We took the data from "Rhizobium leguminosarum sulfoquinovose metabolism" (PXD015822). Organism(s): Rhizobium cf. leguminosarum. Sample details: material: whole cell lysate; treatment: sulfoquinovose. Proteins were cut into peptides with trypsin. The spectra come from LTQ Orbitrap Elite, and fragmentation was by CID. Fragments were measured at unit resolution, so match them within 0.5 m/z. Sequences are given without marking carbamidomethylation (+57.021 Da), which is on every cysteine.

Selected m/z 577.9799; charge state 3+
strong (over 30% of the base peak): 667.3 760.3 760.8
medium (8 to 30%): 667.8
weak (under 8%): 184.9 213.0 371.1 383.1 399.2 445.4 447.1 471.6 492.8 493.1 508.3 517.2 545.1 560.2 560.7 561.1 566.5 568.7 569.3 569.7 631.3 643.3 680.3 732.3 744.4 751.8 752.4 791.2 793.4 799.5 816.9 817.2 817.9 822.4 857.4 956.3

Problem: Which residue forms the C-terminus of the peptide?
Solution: That is lysine (K).

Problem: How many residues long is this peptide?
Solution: Length: 17 residues.

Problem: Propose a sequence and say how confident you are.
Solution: VIGEPVDEAGPLVTAHK (prob. 0.99)

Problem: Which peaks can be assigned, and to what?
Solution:
m/z 213.0: b2
m/z 399.2: b4
m/z 545.1: y16^3+
m/z 560.2: y11-H2O^2+
m/z 569.3: y11^2+
m/z 667.3: y13^2+
m/z 760.3: y15^2+
m/z 816.9: y16^2+